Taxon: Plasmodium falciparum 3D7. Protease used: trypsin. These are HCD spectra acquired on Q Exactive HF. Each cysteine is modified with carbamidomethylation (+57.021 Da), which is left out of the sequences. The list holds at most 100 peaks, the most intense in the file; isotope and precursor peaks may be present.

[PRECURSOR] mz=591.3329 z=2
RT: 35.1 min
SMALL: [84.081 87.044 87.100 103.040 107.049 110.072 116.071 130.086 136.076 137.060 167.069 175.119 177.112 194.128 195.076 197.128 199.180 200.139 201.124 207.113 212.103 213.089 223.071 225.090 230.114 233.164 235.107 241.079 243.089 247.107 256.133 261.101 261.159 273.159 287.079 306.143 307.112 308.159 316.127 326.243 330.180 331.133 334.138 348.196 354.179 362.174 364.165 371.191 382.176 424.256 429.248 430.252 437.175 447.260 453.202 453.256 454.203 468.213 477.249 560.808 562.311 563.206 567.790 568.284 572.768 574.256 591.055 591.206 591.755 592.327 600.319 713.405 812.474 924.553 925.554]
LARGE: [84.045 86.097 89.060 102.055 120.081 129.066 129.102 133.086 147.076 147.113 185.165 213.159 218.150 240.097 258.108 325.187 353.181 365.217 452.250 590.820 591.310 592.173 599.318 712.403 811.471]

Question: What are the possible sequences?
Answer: EQIVLFSFAK (prob. 99%)

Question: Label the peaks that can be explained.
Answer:
86.097,imm. L/I
240.097,b2-H2O+
712.403,y6+
258.108,b2+
452.250,y4+
353.181,b3-H2O+
599.318,y5+
120.081,imm. F
811.471,y7+
102.055,a1+
84.045,imm. E-H2O
218.150,y2+
147.113,y1+
365.217,y3+
213.159,internal-IV
185.165,internal-IV-CO
129.102,y1-H2O+
924.553,y8+
84.081,imm. K-NH3
713.405,y6+ iso1
241.079,b2-NH3+
235.107,internal-FS
130.086,y1-NH3+
812.474,y7+ iso1
600.319,y5+ iso1
364.165,internal-FSF-H2O
261.159,internal-LF
925.554,y8+ iso1
233.164,internal-LF-CO
348.196,y3-NH3+
306.143,internal-SFA
371.191,b3+
382.176,internal-FSF
230.114,a2+
326.243,internal-IVL
207.113,internal-FS-CO
87.100,imm. L/I iso1
447.260,internal-VLFS
200.139,y2-H2O+
453.256,y4+ iso1
201.124,y2-NH3+

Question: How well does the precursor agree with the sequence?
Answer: Since the calculated m/z is 591.3319, the error works out to +1.7 ppm.

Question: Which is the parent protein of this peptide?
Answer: T-complex protein 1 subunit eta (MAL3P3.6, O77323), residues 433 to 442.